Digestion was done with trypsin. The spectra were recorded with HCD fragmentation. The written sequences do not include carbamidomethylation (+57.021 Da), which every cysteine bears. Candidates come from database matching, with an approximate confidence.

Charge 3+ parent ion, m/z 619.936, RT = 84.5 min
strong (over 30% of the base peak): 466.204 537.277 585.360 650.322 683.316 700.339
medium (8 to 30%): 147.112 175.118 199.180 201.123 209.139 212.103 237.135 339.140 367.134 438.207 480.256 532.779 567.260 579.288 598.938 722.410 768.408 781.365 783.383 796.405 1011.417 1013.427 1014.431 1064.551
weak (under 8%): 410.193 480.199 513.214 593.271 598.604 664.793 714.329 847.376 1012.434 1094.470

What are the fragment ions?
m/z 175.118: y1
m/z 480.256: y4
m/z 537.277: y5
m/z 700.339: y6
m/z 847.376: y7
m/z 367.134: b4
m/z 466.204: b5
m/z 579.288: b6
m/z 650.322: b7
m/z 781.365: b8
m/z 1011.417: b10
m/z 683.316: y6-NH3
m/z 1013.427: y9-CH4SO
m/z 339.140: a4
m/z 438.207: a5
m/z 598.604: prec-CH4SO+++
m/z 209.139: internal HV-CO
m/z 237.135: internal HV
m/z 1014.431: y9-CH4SO iso1

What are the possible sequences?
GGDHVIAMDDM[Oxidation]YGGTFR - high